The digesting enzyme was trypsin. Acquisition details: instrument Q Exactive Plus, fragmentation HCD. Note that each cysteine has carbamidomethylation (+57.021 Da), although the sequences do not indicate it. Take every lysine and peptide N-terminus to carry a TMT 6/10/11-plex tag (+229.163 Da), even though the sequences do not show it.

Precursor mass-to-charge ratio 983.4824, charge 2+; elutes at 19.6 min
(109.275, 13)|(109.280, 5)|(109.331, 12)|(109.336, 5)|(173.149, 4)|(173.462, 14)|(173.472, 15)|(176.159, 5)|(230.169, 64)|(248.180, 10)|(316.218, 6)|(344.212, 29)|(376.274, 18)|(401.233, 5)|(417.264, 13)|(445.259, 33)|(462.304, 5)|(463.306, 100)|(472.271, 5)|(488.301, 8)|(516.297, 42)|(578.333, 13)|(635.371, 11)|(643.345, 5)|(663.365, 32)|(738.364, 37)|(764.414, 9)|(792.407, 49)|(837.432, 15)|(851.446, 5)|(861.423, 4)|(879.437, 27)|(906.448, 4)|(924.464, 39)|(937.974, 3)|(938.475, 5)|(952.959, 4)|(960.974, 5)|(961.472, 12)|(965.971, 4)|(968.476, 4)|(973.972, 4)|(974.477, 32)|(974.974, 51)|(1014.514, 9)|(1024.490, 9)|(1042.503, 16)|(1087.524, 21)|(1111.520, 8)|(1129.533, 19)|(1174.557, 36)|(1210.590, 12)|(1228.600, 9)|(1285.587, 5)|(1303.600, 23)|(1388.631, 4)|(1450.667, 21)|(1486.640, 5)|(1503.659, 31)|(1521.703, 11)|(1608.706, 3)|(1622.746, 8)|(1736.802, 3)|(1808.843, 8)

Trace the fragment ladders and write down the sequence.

From precursor m/z 983.4824 and charge 2+, the neutral mass comes to 1964.950 Da.

y series, read from the C-terminus, starting from water plus a proton (19.018):
y1 376.274: +357.256 = K(+229.16)
y2 463.306: +87.032 = S
y3 578.333: +115.027 = D
y4 738.364: +160.031 = C(+57.02)
y5 837.432: +99.068 = V
y6 924.464: +87.032 = S
y7 1087.524: +163.060 = Y
y8 1174.557: +87.033 = S
y9 1303.600: +129.043 = E
y10 1450.667: +147.067 = F
y11 1521.703: +71.036 = A
y12 1622.746: +101.043 = T
Remaining mass between the last y ion and MH+: 343.21 = N with the terminal +229.16

Stepping through the b ions from the N-terminus, beginning from a proton (1.007):
b1 344.212: +343.205 = N with the terminal +229.16
b2 445.259: +101.047 = T
b3 516.297: +71.038 = A
b4 663.365: +147.068 = F
b5 792.407: +129.042 = E
b6 879.437: +87.030 = S
b7 1042.503: +163.066 = Y
b8 1129.533: +87.030 = S
b9 1228.600: +99.067 = V
b10 1388.631: +160.031 = C(+57.02)
b11 1503.659: +115.028 = D
How far from the last b ion to MH+ minus water? 444.29 = tentatively K(+229.16) + S, order unknown

The matched sequence, NTAFESYSVCDSK, has a theoretical mass of 1964.956 Da.

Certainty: 0.99
Ion assignments: 463.306 [y2+], 230.169 [intact tag], 974.974 [p-NH3++], 792.407 [b5+], 516.297 [b3+], 924.464 [y6+], 738.364 [y4+], 1174.557 [y8+], 445.259 [b2+], 663.365 [b4+], 974.477 [p-H2O++], 1503.659 [b11+], 344.212 [b1+], 879.437 [b6+], 1303.600 [y9+], 1087.524 [y7+], 1450.667 [y10+], 1129.533 [b8+], 376.274 [y1+], 1042.503 [b7+], 837.432 [y5+], 417.264 [a2+], 578.333 [y3+], 1210.590 [b9-H2O+], 1521.703 [y11+], 635.371 [a4+], 764.414 [a5+], 1228.600 [b9+], 1024.490 [b7-H2O+], 488.301 [a3+], 1111.520 [b8-H2O+], 1622.746 [y12+], 316.218 [a1+], 851.446 [a6+], 1486.640 [b11-NH3+], 1285.587 [y9-H2O+], 906.448 [y6-H2O+], 1388.631 [b10+], 861.423 [b6-H2O+]